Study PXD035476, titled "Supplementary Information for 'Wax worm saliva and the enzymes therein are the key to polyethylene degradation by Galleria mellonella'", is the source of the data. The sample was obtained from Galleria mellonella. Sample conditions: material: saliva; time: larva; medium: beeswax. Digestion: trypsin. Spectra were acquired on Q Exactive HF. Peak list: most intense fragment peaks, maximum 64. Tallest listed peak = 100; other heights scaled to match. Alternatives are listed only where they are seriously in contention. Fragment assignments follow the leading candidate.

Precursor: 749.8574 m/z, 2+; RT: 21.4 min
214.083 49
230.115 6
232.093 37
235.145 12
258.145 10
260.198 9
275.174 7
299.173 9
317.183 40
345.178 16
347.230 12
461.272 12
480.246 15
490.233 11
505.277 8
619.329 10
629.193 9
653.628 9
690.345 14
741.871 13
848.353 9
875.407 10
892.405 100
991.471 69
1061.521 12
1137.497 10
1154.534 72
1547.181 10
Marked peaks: 214.083 = b_3-H2O, 232.093 = b_3, 258.145 = internal SGL, 260.198 = y_2, 317.183 = a_4, 345.178 = b_4, 347.230 = y_3, 461.272 = y_4, 490.233 = b_5-H2O, 690.345 = y_6, 892.405 = y_8, 991.471 = y_9, 1154.534 = y_10
Rank 1: SSGLYVSDNDNSIK
ID confidence: very high
Modified residues: none
Precursor mass error: +3.7 ppm
Bonds covered: 8 of 13
Peptide ends: one end was not made by the enzyme
Order not shown by the fragments: S1-G3, S7-D8, N9-D10, I13-K14